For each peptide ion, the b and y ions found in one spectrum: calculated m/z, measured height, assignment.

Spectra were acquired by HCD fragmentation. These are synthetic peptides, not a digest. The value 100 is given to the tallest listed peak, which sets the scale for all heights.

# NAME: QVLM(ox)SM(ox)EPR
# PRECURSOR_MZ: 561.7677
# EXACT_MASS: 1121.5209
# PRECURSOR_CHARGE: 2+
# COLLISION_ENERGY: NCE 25
• 175.119:3% (y1)
• 228.134:41% (b2)
• 272.172:62% (y2)
• 341.218:10% (b3)
• 391.662:33% (y6(2+))
• 401.214:14% (y3)
• 448.204:86% (y7(2+))
• 488.254:2% (b4)
• 497.738:3% (y8(2+))
• 548.250:17% (y4)
• 635.282:86% (y5)
• 782.317:58% (y6)
• 851.364:3% (b7)
• 895.401:100% (y7)
• 994.470:5% (y8)

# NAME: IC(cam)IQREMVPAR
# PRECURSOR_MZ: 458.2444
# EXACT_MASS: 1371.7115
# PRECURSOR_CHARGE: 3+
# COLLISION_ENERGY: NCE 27
• 172.108:2% (y3(2+))
• 175.119:3% (y1)
• 221.642:1% (y4(2+))
• 246.156:1% (y2)
• 274.122:8% (b2)
• 336.187:1% (b5(2+))
• 343.209:11% (y3)
• 387.206:1% (b3)
• 400.708:2% (b6(2+))
• 429.734:3% (y7(2+))
• 442.277:3% (y4)
• 466.228:1% (b7(2+))
• 493.764:12% (y8(2+))
• 515.762:1% (b8(2+))
• 550.306:68% (y9(2+))
• 573.318:2% (y5)
• 630.321:100% (y10(2+))
• 702.360:1% (y6)
• 800.408:2% (b6)
• 931.449:2% (b7)
• 1030.517:1% (b8)

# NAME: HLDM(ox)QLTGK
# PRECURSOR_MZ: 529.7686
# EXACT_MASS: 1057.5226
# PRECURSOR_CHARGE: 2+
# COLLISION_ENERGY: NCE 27
• 147.113:70% (y1)
• 204.134:48% (y2)
• 251.150:100% (b2)
• 305.182:35% (y3)
• 366.177:23% (b3)
• 693.360:33% (y6)
• 808.387:96% (y7)
• 855.403:25% (b7)
• 921.471:42% (y8)

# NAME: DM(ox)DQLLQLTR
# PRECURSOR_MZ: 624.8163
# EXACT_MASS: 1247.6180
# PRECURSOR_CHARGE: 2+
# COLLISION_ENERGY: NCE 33
• 175.119:20% (y1)
• 263.070:47% (b2)
• 276.167:36% (y2)
• 378.097:23% (b3)
• 389.251:37% (y3)
• 506.155:26% (b4)
• 517.309:72% (y4)
• 619.239:18% (b5)
• 630.393:100% (y5)
• 732.323:4% (b6)
• 743.477:66% (y6)
• 860.382:1% (b7)
• 871.536:31% (y7)
• 986.563:85% (y8)

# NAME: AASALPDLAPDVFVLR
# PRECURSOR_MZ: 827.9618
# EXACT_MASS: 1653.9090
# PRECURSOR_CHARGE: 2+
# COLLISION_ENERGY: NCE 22
• 143.081:1% (b2)
• 175.119:1% (y1)
• 230.114:1% (b3)
• 288.203:1% (y2)
• 301.151:14% (b4)
• 414.235:48% (b5)
• 511.287:1% (b6)
• 534.340:1% (y4)
• 621.348:23% (y11(2+))
• 626.314:1% (b7)
• 633.408:1% (y5)
• 677.890:8% (y12(2+))
• 713.409:1% (y13(2+))
• 739.398:6% (b8)
• 748.435:1% (y6)
• 756.925:1% (y14(2+))
• 810.436:7% (b9)
• 845.488:17% (y7)
• 916.525:11% (y8)
• 1022.515:1% (b11)
• 1029.609:3% (y9)
• 1121.584:1% (b12)
• 1144.636:2% (y10)
• 1241.689:100% (y11)
• 1268.652:1% (b13)
• 1354.773:2% (y12)
• 1367.721:1% (b14)
• 1425.810:1% (y13)
• 1480.805:1% (b15)
• 1512.842:1% (y14)

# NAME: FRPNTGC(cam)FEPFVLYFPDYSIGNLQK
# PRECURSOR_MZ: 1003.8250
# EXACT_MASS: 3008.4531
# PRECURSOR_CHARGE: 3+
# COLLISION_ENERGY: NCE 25
• 304.177:6% (b2)
• 559.320:17% (y5)
• 567.793:26% (y10(2+))
• 603.772:10% (b10(2+))
• 641.327:22% (y11(2+))
• 672.404:7% (y6)
• 677.306:15% (b11(2+))
• 726.840:39% (b12(2+))
• 783.382:37% (b13(2+))
• 864.914:39% (b14(2+))
• 938.448:13% (b15(2+))
• 1109.483:23% (b9)
• 1134.579:100% (y10)
• 1281.647:40% (y11)
• 1444.711:16% (y12)
• 1452.673:7% (b12)
• 1557.795:11% (y13)

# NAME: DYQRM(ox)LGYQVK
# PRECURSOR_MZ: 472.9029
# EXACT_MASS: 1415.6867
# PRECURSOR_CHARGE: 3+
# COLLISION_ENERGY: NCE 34
• 147.113:100% (y1)
• 246.181:31% (y2)
• 279.098:10% (b2)
• 282.132:11% (b4(2+))
• 355.650:5% (b5(2+))
• 374.240:8% (y3)
• 505.776:20% (y8(2+))
• 537.303:16% (y4)
• 563.257:10% (b4)
• 569.805:49% (y9(2+))
• 594.325:35% (y5)
• 651.337:5% (y10(2+))
• 707.409:7% (y6)
• 710.293:6% (b5)

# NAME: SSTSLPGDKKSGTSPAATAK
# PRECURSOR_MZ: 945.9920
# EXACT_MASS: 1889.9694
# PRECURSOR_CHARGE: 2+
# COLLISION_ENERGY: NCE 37
• 147.113:19% (y1)
• 175.071:25% (b2)
• 218.150:26% (y2)
• 276.119:14% (b3)
• 319.198:36% (y3)
• 363.151:30% (b4)
• 390.235:22% (y4)
• 558.325:54% (y6)
• 645.357:19% (y7)
• 708.378:69% (y15(2+))
• 803.426:21% (y9)
• 890.458:60% (y10)
• 1018.553:35% (y11)
• 1146.648:28% (y12)
• 1415.749:100% (y15)

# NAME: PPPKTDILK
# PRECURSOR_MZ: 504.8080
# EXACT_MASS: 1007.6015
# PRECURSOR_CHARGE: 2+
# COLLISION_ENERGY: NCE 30
• 147.113:19% (y1)
• 195.113:9% (b2)
• 260.197:6% (y2)
• 318.671:1% (b6(2+))
• 373.281:7% (y3)
• 375.213:3% (b7(2+))
• 407.755:18% (y7(2+))
• 420.261:1% (b4)
• 456.282:100% (y8(2+))
• 589.356:4% (y5)
• 636.335:8% (b6)
• 717.451:4% (y6)
• 749.419:4% (b7)
• 814.503:45% (y7)
• 862.503:6% (b8)
• 911.556:22% (y8)

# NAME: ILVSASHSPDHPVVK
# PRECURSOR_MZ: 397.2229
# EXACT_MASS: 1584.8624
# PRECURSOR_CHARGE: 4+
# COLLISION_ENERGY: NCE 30
• 147.113:18% (y1)
• 173.128:5% (y3(2+))
• 221.655:13% (y4(2+))
• 227.175:24% (b2)
• 246.181:16% (y2)
• 290.184:2% (y5(2+))
• 339.182:3% (y9(3+))
• 345.250:5% (y3)
• 368.193:4% (y10(3+))
• 391.872:5% (y11(3+))
• 396.224:3% (y7(2+))
• 420.883:24% (y12(3+))
• 439.740:8% (y8(2+))
• 442.302:30% (y4)
• 453.905:17% (y13(3+))
• 491.600:2% (y14(3+))
• 508.270:16% (y9(2+))
• 551.786:16% (y10(2+))
• 579.361:10% (y5)
• 587.304:21% (y11(2+))
• 630.820:100% (y12(2+))
• 680.354:13% (y13(2+))
• 694.388:2% (y6)
• 791.441:19% (y7)
• 878.473:17% (y8)